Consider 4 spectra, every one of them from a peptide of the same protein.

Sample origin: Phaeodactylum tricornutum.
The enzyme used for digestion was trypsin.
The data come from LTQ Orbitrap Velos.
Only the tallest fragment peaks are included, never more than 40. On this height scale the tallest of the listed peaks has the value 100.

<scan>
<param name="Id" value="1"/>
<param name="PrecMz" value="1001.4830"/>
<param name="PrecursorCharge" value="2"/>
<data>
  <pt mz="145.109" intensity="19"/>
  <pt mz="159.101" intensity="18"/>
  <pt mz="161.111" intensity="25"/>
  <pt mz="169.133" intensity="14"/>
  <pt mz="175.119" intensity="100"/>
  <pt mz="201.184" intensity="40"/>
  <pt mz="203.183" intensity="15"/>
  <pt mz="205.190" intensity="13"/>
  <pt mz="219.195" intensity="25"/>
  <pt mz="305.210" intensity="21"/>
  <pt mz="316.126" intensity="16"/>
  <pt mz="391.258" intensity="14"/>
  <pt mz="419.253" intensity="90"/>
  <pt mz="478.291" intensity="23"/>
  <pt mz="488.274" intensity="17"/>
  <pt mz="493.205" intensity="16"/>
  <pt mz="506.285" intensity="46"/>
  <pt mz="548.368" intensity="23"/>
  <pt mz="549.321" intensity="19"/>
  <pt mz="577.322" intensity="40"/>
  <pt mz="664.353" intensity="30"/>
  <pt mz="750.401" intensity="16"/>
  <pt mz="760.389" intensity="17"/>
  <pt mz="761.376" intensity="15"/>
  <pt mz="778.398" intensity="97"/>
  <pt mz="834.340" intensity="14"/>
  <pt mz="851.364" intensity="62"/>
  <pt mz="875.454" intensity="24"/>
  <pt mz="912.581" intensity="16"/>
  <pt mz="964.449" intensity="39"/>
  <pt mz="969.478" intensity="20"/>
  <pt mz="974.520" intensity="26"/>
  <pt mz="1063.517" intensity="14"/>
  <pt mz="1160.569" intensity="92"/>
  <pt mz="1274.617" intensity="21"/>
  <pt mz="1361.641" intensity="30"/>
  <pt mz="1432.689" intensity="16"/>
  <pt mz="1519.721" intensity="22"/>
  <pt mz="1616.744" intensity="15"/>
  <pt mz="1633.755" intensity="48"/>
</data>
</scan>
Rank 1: (+304.21)-NSASNPVIGGGSGYM(+15.99)DR
How sure: 0.99
Ion assignments:
  175.119 y1
  305.210 whole tag
  391.258 a1
  419.253 b1
  478.291 a2
  488.274 b2-H2O
  506.285 b2
  549.321 a3
  577.322 b3
  664.353 b4
  750.401 a5
  760.389 b5-H2O
  761.376 b5-NH3
  778.398 b5
  851.364 y9-CH4SO
  875.454 b6
  964.449 y10-CH4SO
  969.478 precursor-CH4SO++
  974.520 b7
  1063.517 y11-CH4SO
  1160.569 y12-CH4SO
  1361.641 y14-CH4SO

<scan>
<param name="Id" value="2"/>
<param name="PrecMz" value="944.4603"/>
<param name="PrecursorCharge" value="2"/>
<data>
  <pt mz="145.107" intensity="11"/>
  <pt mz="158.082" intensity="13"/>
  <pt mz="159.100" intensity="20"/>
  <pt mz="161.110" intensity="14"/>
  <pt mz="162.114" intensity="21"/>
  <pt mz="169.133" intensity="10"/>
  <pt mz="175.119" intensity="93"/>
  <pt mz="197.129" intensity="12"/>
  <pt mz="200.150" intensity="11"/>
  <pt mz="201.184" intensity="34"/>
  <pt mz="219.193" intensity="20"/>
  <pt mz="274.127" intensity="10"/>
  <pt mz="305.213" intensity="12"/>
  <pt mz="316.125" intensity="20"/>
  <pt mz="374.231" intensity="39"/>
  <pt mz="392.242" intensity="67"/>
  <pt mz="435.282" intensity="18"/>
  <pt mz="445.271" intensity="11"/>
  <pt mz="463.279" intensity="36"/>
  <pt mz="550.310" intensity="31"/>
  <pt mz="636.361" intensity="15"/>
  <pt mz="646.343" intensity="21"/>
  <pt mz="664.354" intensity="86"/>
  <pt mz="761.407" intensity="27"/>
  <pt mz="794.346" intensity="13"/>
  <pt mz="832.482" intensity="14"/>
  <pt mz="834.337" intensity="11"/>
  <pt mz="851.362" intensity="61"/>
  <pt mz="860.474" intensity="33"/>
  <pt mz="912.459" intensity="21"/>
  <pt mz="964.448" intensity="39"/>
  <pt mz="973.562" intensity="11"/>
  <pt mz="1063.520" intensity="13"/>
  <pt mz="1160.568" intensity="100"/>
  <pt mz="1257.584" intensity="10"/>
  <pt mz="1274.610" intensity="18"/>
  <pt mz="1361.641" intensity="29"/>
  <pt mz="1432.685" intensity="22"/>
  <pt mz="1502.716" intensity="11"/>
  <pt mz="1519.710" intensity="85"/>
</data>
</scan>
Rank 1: (+304.21)-SASNPVIGGGSGYM(+15.99)DR
How sure: 0.99
Ion assignments:
  175.119 y1
  305.213 whole tag
  392.242 b1
  435.282 a2
  445.271 b2-H2O
  463.279 b2
  550.310 b3
  636.361 a4
  646.343 b4-H2O
  664.354 b4
  761.407 b5
  832.482 a6
  851.362 y9-CH4SO
  860.474 b6
  912.459 precursor-CH4SO++
  964.448 y10-CH4SO
  973.562 b7
  1160.568 y12-CH4SO
  1274.610 y13-CH4SO
  1361.641 y14-CH4SO

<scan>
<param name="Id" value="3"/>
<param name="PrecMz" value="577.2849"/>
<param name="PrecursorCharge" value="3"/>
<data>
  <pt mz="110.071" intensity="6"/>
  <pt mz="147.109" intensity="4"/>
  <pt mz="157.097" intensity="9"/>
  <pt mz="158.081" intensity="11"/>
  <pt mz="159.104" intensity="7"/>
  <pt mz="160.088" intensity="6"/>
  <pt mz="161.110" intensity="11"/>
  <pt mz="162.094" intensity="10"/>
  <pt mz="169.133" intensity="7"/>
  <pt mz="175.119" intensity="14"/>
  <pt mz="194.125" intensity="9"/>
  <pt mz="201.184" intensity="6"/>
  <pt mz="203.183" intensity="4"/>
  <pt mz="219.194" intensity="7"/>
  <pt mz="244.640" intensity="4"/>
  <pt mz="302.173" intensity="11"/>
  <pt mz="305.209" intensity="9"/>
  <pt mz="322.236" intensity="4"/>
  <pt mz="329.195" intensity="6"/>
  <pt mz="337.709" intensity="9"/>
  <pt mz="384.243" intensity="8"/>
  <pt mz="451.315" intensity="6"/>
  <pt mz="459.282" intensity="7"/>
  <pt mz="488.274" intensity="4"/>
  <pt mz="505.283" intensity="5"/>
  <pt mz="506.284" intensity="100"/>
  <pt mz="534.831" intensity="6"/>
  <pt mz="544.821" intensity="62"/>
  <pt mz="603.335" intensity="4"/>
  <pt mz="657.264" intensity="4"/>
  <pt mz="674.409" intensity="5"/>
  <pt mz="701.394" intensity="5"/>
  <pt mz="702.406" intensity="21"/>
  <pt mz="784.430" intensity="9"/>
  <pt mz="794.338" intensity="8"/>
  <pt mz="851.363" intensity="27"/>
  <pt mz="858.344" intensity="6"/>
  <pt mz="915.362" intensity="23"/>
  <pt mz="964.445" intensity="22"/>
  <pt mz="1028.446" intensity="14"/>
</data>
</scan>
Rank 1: (+304.21)-SNPVIGGGSGYM(+15.99)DR
How sure: 0.99
Ion assignments:
  175.119 y1
  488.274 b2-H2O
  506.284 b2
  603.335 b3
  657.264 y5
  674.409 a4
  702.406 b4
  794.338 y8-CH4SO
  851.363 y9-CH4SO
  858.344 y8
  915.362 y9
  964.445 y10-CH4SO
  1028.446 y10

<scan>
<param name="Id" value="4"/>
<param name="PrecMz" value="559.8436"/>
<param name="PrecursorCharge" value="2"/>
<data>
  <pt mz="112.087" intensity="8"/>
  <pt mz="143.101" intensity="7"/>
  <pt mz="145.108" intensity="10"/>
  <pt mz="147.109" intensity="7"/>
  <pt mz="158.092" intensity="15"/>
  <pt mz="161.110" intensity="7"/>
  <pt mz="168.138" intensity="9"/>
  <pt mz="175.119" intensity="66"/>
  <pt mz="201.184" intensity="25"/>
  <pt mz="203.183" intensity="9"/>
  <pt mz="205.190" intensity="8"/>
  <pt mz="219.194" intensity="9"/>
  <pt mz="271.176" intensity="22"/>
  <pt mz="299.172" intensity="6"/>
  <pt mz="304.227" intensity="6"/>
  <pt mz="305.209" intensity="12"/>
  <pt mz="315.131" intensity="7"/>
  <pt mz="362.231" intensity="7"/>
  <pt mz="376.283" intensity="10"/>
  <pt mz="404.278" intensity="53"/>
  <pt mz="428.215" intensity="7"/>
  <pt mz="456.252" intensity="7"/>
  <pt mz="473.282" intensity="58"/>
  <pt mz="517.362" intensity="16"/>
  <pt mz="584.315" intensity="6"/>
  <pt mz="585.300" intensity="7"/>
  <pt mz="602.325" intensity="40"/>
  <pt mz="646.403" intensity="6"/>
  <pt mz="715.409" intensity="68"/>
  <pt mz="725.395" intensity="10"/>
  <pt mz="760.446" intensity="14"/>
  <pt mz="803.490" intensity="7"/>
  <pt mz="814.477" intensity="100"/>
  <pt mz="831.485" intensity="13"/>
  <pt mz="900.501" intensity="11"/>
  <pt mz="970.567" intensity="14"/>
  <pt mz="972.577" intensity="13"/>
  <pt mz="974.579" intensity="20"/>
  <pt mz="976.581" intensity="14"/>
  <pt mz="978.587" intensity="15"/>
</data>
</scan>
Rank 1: (+304.21)-VIQ(+0.98)GGALR
How sure: 0.99
Ion assignments:
  112.087 R-NH3 immonium
  158.092 y1-NH3
  175.119 y1
  271.176 y2-NH3
  299.172 int. GGAL
  305.209 whole tag
  315.131 int. Q(+0.98)GGA
  376.283 a1
  404.278 b1
  456.252 y5-NH3
  473.282 y5
  517.362 b2
  585.300 y6-NH3
  602.325 y6
  646.403 b3
  715.409 y7
  760.446 b5
  803.490 a6
  831.485 b6

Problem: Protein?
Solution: Uncharacterized protein (PTTT1_LOCUS37588, A0A8J9X4X0).

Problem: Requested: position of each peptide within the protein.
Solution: VIQGGALR (149-156), NSASNPVIGGGSGYMDR (245-261), SASNPVIGGGSGYMDR (246-261), SNPVIGGGSGYMDR (248-261).

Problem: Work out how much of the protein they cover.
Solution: In residues: 25 of 262, or 10%.